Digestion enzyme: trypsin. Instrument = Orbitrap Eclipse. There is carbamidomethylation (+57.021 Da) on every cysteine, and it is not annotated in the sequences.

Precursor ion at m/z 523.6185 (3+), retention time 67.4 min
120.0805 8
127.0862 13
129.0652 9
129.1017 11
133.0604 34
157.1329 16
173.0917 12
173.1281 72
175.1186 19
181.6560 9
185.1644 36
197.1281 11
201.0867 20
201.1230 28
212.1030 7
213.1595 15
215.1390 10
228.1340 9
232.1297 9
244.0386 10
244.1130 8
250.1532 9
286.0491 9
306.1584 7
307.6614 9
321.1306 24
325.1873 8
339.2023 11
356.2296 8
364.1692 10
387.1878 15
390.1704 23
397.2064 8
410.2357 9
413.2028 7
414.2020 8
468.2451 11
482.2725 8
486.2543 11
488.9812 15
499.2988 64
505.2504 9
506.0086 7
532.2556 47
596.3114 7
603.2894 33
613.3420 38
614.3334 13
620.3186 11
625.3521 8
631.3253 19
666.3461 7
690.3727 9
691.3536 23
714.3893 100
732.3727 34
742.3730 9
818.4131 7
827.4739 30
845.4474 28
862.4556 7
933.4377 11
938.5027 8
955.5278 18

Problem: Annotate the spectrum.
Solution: {"y6": 714.3893, "a2": 173.1281, "y4": 499.2988, "y5": 613.3420, "y7": 827.4739, "b2": 201.1230, "y1": 175.1186, "y8": 955.5278, "b4": 387.1878, "b5-H2O": 468.2451, "b5": 486.2543, "b7": 742.3730, "y4(2+)": 250.1532, "y4-NH3": 482.2725, "internal-PNL": 325.1873, "b9-H2O": 938.5027}

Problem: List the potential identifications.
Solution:
1. TVADVQQITNPNLR (confidence 99%)

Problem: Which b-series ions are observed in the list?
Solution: b2, b4, b5 and b7.

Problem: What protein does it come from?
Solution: Possible SOJ/para-related protein (Rv3213c, O05853), residues 165 to 178.

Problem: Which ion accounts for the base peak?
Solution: What appears at m/z 714.3893 is y6, namely the last 6 residues (TNPNLR), charge 1+.